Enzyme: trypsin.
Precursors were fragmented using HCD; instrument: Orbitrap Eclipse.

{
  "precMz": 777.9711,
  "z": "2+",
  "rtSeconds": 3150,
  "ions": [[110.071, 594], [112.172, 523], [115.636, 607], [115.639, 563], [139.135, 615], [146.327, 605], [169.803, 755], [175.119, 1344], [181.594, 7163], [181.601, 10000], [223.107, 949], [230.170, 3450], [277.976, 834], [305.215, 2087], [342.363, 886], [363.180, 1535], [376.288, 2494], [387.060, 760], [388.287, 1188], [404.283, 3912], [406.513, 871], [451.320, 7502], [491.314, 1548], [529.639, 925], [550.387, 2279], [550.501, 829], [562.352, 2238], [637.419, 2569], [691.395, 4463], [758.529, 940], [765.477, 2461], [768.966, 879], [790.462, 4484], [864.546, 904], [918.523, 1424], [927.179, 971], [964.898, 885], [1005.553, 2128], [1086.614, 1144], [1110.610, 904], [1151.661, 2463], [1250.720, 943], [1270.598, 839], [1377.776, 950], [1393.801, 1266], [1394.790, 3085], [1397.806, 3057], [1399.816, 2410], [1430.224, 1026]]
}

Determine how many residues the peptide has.
9 residues in total.

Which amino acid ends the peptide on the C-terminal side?
Lysine, i.e. K.

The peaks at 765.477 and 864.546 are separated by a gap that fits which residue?
The difference is 99.069, which corresponds to valine (V), residue mass 99.068.

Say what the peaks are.
451.320 (y1 +K(tmtpro)), 550.387 (y2 +V), 637.419 (y3 +S), 765.477 (y4 +Q), 864.546 (y5 +V), 1151.661 (y8 +SAE), 404.283 (b1 +(tmtpro)-V), 491.314 (b2 +S), 562.352 (b3 +A), 691.395 (b4 +E), 790.462 (b5 +V), 918.523 (b6 +Q), 1005.553 (b7 +S), 1086.614 (b8-H2O), 376.288 (a1), 768.966 (parent-H2O++), 305.215 (cleaved tag)

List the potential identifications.
* (tmtpro)-VSAEVQSVK(tmtpro) - 0.99